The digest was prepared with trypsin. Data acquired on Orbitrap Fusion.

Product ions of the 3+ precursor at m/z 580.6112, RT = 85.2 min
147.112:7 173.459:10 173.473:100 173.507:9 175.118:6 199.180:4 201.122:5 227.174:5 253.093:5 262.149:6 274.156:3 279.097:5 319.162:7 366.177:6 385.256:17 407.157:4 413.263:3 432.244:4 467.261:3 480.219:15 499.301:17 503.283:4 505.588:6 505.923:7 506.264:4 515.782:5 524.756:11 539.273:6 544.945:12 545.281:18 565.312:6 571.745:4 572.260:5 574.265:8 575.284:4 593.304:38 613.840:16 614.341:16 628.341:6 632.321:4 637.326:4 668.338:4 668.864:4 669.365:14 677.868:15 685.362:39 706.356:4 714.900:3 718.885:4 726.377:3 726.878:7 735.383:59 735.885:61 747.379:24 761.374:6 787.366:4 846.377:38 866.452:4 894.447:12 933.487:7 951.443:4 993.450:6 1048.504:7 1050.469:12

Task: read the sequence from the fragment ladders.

Precursor m/z = 580.6112, charge = 3+, neutral mass = 1738.812 Da.

From a start of water plus a proton (19.018), the y ions read from the C-terminal end:
y1 175.118: +156.100 = R
y3 385.256: +210.138 = a mass that would fit L/I + P
y4 499.301: +114.045 = N
y5 628.341: +129.040 = E
y6 685.362: +57.021 = G
y7 846.377: +161.015 = C(+58.01)
y8 993.450: +147.073 = F
y9 1050.469: +57.019 = G
Between the last y ion and the whole peptide (MH+): 689.35 = an unread stretch

b series, reading in from the N-terminus, initial value a proton (1.007):
b2 253.093: +252.086 = a mass that would fit D + H
b3 366.177: +113.084 = L/I
b4 480.219: +114.042 = N
b5 593.304: +113.085 = L/I
b7 747.379: +154.075 = a mass that would fit G + P
b8 894.447: +147.068 = F

The complement of y 1050.469 lies 97.05 from b 593.304: P

From these steps alone: {252.086}LNLPGFC(cm)GEN{210.138}R. Any L could be I.

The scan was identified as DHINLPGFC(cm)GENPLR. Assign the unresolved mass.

252.086 Da is DH, whose residues add up to 252.086.
210.138 Da is PL, whose residues add up to 210.137.
Whole peptide: calculated 1738.810 Da, measured 1738.812.

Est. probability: 99%
Fragment matches: 175.118 = y1; 385.256 = y3; 499.301 = y4; 628.341 = y5; 685.362 = y6; 846.377 = y7; 993.450 = y8; 1050.469 = y9; 574.265 = y10^2; 253.093 = b2; 366.177 = b3; 480.219 = b4; 593.304 = b5; 747.379 = b7; 894.447 = b8; 668.338 = y6-NH3; 565.312 = a5; 866.452 = a8